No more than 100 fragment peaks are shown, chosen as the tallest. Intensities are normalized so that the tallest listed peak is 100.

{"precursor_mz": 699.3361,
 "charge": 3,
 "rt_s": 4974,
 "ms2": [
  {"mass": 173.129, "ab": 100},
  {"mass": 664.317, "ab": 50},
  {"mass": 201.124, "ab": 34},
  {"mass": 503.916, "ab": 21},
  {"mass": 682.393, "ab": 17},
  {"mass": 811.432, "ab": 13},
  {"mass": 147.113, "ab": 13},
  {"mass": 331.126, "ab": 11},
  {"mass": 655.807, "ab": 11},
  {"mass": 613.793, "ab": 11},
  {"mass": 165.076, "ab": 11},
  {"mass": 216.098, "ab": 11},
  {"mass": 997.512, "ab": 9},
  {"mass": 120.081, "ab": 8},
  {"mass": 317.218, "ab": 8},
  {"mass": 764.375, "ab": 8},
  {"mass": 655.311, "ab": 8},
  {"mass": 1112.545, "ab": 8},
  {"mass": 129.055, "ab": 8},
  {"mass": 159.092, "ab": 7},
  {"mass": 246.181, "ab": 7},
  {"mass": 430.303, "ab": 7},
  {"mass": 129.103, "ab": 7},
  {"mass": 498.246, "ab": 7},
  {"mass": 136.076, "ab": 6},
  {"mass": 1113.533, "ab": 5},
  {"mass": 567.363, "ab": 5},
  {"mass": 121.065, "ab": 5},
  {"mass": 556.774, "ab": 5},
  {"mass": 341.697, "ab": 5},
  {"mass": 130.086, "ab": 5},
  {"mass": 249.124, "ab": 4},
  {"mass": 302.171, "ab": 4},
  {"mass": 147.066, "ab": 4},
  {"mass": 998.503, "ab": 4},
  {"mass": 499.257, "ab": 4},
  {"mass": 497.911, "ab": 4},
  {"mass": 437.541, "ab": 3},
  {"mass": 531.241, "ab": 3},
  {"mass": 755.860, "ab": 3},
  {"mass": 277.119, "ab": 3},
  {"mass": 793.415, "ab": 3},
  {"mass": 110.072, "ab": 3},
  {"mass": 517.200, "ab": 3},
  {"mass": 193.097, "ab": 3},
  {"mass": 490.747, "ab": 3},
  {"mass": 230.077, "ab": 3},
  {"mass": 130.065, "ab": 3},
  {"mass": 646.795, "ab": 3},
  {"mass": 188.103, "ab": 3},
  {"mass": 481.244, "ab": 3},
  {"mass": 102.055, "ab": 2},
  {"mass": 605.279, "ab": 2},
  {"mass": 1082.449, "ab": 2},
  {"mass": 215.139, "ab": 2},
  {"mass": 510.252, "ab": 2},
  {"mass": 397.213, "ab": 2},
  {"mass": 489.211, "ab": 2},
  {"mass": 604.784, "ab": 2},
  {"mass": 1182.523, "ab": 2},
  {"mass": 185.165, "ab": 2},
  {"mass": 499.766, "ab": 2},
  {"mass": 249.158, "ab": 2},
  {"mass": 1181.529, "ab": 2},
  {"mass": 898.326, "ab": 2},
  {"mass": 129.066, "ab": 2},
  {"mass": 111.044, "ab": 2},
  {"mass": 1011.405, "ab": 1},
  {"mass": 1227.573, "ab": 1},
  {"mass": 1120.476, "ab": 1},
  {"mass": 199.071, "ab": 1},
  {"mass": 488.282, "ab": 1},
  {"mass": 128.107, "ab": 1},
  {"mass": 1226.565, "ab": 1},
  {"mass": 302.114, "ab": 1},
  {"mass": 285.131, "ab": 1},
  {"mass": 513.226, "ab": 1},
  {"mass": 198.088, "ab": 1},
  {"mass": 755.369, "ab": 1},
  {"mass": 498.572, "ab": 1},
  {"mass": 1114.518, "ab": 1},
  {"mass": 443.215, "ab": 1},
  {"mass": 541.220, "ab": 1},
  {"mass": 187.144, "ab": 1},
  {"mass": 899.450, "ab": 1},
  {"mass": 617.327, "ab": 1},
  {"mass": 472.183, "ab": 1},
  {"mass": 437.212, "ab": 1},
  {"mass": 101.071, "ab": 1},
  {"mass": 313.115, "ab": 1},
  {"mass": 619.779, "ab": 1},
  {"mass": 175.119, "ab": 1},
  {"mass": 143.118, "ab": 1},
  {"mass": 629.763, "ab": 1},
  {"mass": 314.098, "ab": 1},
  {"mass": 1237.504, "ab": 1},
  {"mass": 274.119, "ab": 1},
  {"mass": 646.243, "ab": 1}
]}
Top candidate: EFYKSLTNDWEDHLAVK selected as M+1 (confidence 0.85)
Cleavages seen: 14 of 16
Observed mass: 2094.986 Da (M+1 peak)
Fragment assignments: {"a1": 102.055, "H immonium": 110.072, "F immonium": 120.081, "y1-H2O": 129.103, "y1-NH3": 130.086, "Y immonium": 136.076, "y1": 147.113, "W immonium": 159.092, "internal SL-CO": 173.129, "internal LT-CO": 187.144, "internal TN-CO": 188.103, "internal TN-H2O": 198.088, "internal SL": 201.124, "internal LT": 215.139, "internal TN": 216.098, "internal ND": 230.077, "y2": 246.181, "a2": 249.124, "internal DW-CO": 274.119, "b2": 277.119, "internal DW": 302.114, "internal SLT": 302.171, "internal TND-H2O": 313.115, "y3": 317.218, "internal TND": 331.126, "y6++": 341.697, "y7-H2O++": 397.213, "y4": 430.303, "internal DHLA": 437.212, "y8-NH3++": 490.747, "y8++": 499.257, "y9++": 556.774, "y5": 567.363, "y10-H2O++": 604.784, "y10-NH3++": 605.279, "y10++": 613.793, "b5": 655.311, "y11-NH3++": 655.807, "y11++": 664.317, "y6": 682.393, "y13-H2O++": 755.369, "y13-NH3++": 755.860, "y13++": 764.375, "y7-H2O": 793.415, "y7": 811.432, "y8": 997.512, "y9": 1112.545}

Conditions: This sample is of Homo sapiens origin. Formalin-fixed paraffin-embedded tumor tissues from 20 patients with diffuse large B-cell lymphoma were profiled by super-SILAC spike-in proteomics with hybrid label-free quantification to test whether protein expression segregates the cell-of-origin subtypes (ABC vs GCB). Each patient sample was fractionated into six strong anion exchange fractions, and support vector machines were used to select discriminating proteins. Conditions of this sample: material: formalin-fixed paraffin-embedded tumor tissue; clinical group: diffuse large B-cell lymphoma; mixed: patient tumor and super-SILAC cell line standard; extract: tryptic peptides, strong anion exchange fractionation. Fragmentation was carried out by HCD.